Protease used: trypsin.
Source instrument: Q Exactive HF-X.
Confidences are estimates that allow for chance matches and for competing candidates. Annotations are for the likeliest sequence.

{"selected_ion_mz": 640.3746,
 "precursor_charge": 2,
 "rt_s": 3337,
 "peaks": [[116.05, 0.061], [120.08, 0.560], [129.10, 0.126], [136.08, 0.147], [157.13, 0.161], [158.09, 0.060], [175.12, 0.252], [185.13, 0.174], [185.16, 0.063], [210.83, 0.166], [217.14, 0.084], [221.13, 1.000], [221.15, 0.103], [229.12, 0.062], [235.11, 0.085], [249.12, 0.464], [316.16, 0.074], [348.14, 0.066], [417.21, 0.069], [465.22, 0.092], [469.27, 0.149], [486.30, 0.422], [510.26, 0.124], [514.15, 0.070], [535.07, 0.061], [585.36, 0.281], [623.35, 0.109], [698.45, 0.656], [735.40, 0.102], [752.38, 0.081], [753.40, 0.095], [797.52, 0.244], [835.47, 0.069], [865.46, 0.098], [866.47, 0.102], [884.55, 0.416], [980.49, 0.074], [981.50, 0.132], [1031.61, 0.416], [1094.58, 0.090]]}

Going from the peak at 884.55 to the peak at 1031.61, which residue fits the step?
The residue mass of phenylalanine (F) is 147.07, which matches the gap of 147.06.

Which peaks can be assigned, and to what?
221.13 a2, 698.45 y6, 120.08 Imm-F, 249.12 b2, 486.30 y4, 884.55 y8, 1031.61 y9, 585.36 y5, 175.12 y1, 797.52 y7, 469.27 y4-NH3, 465.22 b4-H2O, 235.11 int. FS, 158.09 y1-NH3

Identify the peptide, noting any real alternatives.
TFFSVIVPLTR, firm, 99%
Likely also present: LALDIEIATYR (2+, m/z 639.36): 185.13 b2, 510.26 y4, 623.35 y5, 752.38 y6, 980.49 y8